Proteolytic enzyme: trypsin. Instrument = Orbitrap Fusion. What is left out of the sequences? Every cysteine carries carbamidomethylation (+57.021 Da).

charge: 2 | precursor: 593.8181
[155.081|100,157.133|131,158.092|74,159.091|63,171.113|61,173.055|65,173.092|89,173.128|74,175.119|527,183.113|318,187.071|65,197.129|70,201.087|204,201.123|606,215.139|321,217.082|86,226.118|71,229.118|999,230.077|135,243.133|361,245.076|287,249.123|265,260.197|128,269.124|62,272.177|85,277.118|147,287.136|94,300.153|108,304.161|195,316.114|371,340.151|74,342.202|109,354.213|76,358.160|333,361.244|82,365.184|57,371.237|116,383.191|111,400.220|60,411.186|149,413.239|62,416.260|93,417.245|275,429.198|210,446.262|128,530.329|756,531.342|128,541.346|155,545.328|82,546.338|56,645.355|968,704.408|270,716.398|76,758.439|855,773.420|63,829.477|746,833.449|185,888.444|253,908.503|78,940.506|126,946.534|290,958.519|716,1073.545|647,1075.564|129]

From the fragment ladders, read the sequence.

The neutral mass is 1185.622 Da for the 2+ precursor at m/z 593.8181.

y ions in order from the C-terminus, measured from water plus a proton (19.018):
y1 175.119: +156.101 = R
y2 304.161: +129.042 = E
y3 417.245: +113.084 = L/I
y4 530.329: +113.084 = L/I
y5 645.355: +115.026 = D
y6 758.439: +113.084 = L/I
y7 829.477: +71.038 = A
y8 958.519: +129.042 = E
y9 1073.545: +115.026 = D
From: last y ion; to: whole peptide (MH+); difference: 113.08 = L/I

The b series is read from the N-terminus and starts from a proton (1.007):
b2 229.118: +228.111 = a gap that fits D + L/I, or E + V, or M + P (order open)
b3 358.160: +129.042 = E
b4 429.198: +71.038 = A

The peptide comes out as LDEALDLIER, calculated mass 1185.624 Da. Caveat: nothing in these steps tells L from I.

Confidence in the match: 99%
Interpreted peaks: 158.09 = y1-NH3+, 173.09 = int EA-CO, 175.12 = y1+, 201.09 = int EA, 201.12 = a2+, 215.14 = int IE-CO, 217.08 = int DE-CO, 229.12 = b2+, 243.13 = int IE, 245.08 = int DE, 287.14 = y2-NH3+, 300.15 = int ALD, 304.16 = y2+, 316.11 = int DEA, 340.15 = b3-H2O+, 342.20 = int LDL, 358.16 = b3+, 400.22 = y3-NH3+, 411.19 = b4-H2O+, 413.24 = int ALDL, 417.25 = y3+, 429.20 = b4+, 530.33 = y4+, 645.36 = y5+, 758.44 = y6+, 829.48 = y7+, 940.51 = y8-H2O+, 958.52 = y8+, 1073.55 = y9+